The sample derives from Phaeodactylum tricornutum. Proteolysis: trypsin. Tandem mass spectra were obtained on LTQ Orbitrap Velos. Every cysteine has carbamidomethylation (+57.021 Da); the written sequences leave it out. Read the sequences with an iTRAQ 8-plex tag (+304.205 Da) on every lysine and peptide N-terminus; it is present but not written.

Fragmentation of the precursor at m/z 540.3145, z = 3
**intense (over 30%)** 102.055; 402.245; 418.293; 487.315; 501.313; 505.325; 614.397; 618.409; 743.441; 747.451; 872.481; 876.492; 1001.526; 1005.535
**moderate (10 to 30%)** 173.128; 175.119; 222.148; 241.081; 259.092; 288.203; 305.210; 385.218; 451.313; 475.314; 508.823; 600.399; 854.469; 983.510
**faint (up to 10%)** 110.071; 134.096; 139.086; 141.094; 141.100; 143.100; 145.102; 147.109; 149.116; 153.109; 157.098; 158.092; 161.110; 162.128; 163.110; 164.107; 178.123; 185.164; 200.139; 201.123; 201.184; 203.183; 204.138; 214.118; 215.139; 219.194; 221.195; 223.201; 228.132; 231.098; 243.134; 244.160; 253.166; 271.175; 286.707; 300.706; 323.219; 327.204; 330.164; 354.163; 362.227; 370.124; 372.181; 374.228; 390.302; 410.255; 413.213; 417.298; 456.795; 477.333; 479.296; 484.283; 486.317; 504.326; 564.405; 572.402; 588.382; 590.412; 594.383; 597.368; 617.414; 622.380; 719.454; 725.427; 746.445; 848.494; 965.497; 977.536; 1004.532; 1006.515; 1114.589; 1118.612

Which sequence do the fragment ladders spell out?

With m/z 540.3145 and charge 3+, the precursor has a neutral mass of 1617.922 Da.

y series, reading in from the C-terminus, initial value water plus a proton (19.018):
y1 175.119: +156.101 = R
y2 288.203: +113.084 = L/I
y3 402.245: +114.042 = N
y4 501.313: +99.068 = V
y5 614.397: +113.084 = L/I
y6 743.441: +129.044 = E
y7 872.481: +129.040 = E
y8 1001.526: +129.045 = E
From the last y ion to the intact peptide (MH+): 617.40 = a gap, not read here

b ladder (N-terminus first), start = proton (1.007):
b1 418.293: +417.286 = L/I with the terminal +304.21
b2 505.325: +87.032 = S
b3 618.409: +113.084 = L/I
b4 747.451: +129.042 = E
b5 876.492: +129.041 = E
b6 1005.535: +129.043 = E
b7 1118.612: +113.077 = L/I

We match the spectrum to ISLEEELVNLR, calculated mass 1617.924 Da. The masses do not tell L from I, so that choice is not read from the ladders.

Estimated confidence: 99%
Ion assignments:
mz,ion
102.055,immonium E
158.092,y1-NH3
173.128,internal SL-CO
175.119,y1
200.139,internal NL-CO
201.123,internal SL
214.118,internal VN
215.139,internal LE-CO
228.132,internal NL
231.098,internal EE-CO
241.081,internal EE-H2O
243.134,internal LE
259.092,internal EE
271.175,y2-NH3
288.203,y2
305.210,cleaved tag
327.204,internal LVN
330.164,internal SLE
385.218,y3-NH3
390.302,a1
402.245,y3
418.293,b1
477.333,a2
484.283,y4-NH3
487.315,b2-H2O
501.313,y4
505.325,b2
590.412,a3
597.368,y5-NH3
600.399,b3-H2O
614.397,y5
618.409,b3
719.454,a4
725.427,y6-H2O
743.441,y6
747.451,b4
848.494,a5
854.469,y7-H2O
872.481,y7
876.492,b5
977.536,a6
983.510,y8-H2O
1001.526,y8
1005.535,b6
1114.589,y9
1118.612,b7